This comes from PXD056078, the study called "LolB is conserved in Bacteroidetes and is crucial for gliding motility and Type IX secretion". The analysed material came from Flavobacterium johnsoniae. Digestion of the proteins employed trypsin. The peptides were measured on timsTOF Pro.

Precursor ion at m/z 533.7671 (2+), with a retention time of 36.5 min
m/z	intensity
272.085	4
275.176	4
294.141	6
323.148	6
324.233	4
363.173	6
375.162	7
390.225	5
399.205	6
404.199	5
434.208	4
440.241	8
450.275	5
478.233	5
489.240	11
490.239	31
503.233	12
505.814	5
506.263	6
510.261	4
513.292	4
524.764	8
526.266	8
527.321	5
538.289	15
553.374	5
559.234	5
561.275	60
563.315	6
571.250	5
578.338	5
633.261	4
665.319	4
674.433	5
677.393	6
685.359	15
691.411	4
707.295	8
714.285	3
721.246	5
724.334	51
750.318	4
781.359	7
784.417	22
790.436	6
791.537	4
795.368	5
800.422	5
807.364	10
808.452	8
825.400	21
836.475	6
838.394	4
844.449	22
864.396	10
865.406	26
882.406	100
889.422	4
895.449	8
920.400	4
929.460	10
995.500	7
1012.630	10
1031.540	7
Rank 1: ALGTYASNNR - very strong, 99%
Mods: none
Theoretical neutral mass: 1065.5203 Da
Error: -0.6 ppm
Matched intensity: 46%
Protein match: TonB-dependent Receptor Plug Domain (SAMN05444388_10978, A0A1M5S0F2)
Residues: 906-915
Termini: one end was not made by the enzyme
Order taken from the database: S7-R10
Peak assignments: y4 490.239, y5 561.275, y6 724.334, y7 825.400, y8 882.406, y9 995.500, b5 506.263, y7-H2O 807.364, y8-H2O 864.396, y9-H2O²⁺ 489.240, p-H2O²⁺ 524.764